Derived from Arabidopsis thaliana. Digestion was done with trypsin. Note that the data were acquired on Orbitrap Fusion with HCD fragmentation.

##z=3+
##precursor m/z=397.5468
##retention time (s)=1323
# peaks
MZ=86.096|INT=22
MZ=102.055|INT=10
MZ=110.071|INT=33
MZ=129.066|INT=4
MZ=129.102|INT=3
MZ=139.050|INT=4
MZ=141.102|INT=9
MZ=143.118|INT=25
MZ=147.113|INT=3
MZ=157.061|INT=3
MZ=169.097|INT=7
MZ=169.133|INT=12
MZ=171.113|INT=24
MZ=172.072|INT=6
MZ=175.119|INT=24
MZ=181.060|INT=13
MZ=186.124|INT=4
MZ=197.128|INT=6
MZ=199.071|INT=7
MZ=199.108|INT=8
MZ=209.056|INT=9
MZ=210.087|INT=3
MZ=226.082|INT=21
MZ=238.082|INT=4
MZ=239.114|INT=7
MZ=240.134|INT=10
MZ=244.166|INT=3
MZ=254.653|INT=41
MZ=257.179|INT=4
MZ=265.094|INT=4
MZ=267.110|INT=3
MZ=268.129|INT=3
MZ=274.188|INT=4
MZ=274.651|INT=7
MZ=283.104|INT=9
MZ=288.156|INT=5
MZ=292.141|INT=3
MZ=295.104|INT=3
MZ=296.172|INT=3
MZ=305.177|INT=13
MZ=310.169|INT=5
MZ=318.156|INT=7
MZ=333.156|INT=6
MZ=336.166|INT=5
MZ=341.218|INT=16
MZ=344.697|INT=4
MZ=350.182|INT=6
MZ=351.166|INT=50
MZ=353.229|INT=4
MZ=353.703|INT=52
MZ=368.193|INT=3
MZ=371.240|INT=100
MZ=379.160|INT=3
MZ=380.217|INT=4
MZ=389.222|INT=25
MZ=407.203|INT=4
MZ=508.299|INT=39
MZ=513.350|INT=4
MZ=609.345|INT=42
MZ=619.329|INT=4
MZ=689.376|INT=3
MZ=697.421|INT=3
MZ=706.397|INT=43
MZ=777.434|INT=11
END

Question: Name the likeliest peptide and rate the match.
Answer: {"ENGLAPTHPVR": "confident"}

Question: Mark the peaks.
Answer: y1 at 175.119 | y2 at 274.188 | y3 at 371.240 | y3²⁺ at 186.124 | y4 at 508.299 | y4²⁺ at 254.653 | y5 at 609.345 | y5²⁺ at 305.177 | y6 at 706.397 | y6²⁺ at 353.703 | y7 at 777.434 | y7²⁺ at 389.222 | y3-H2O at 353.229 | y5-H2O²⁺ at 296.172 | y6-NH3 at 689.376 | y6-H2O²⁺ at 344.697 | y7-H2O²⁺ at 380.217 | b2-H2O at 226.082 | b3-H2O at 283.104 | a1 at 102.055 | internal-AP-CO at 141.102 | internal-GL-CO at 143.118 | internal-AP at 169.097 | internal-PV-CO at 169.133 | internal-GL at 171.113 | internal-NG at 172.072 | internal-PV at 197.128 | internal-PT at 199.108 | internal-TH at 239.114 | internal-PTH-H2O at 318.156 | internal-PTH at 336.166 | internal-APTH at 407.203 | Imm-L/I at 86.096 | Imm-H at 110.071

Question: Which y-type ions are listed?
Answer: y1, y2, y3, y4, y5, y6 and y7.

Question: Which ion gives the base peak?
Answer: The signal at m/z 371.240 corresponds to y3, namely the last 3 residues (PVR), charge 1+.

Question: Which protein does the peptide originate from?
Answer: 14-3-3-like protein GF14 epsilon (GRF10, P48347), residues 161 to 171; it is shared, with other genes numbering 2.

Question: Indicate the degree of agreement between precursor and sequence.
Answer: We calculate m/z 397.5474, so the error is -1.5 ppm.